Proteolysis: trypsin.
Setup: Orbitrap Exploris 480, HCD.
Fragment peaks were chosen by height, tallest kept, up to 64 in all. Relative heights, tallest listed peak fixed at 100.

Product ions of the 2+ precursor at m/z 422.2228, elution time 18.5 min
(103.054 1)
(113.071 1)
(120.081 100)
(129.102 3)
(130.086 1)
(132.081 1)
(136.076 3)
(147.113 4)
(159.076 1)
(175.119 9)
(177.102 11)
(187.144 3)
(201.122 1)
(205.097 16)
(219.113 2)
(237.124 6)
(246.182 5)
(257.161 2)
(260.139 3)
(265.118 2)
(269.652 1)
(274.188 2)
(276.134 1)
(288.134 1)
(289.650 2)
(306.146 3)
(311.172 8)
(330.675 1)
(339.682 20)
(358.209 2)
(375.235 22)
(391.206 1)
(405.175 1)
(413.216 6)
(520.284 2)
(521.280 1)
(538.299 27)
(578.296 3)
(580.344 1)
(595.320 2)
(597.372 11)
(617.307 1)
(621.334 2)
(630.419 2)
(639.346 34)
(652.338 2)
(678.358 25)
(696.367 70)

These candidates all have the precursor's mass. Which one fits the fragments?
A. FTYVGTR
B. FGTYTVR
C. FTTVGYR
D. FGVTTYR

B, peptide FGTYTVR.

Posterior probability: 0.99
What each peak is: 120.081 immonium F; 136.076 immonium Y; 159.076 internal GT; 175.119 y(1)+; 177.102 a(2)+; 201.122 internal TV; 205.097 b(2)+; 237.124 internal TY-CO; 257.161 y(2)-NH3+; 265.118 internal TY; 269.652 y(4)++; 274.188 y(2)+; 288.134 b(3)-H2O+; 306.146 b(3)+; 311.172 y(5)-H2O++; 339.682 y(6)-H2O++; 358.209 y(3)-NH3+; 375.235 y(3)+; 413.216 prec-H2O++; 520.284 y(4)-H2O+; 538.299 y(4)+; 621.334 y(5)-H2O+; 639.346 y(5)+; 678.358 y(6)-H2O+; 696.367 y(6)+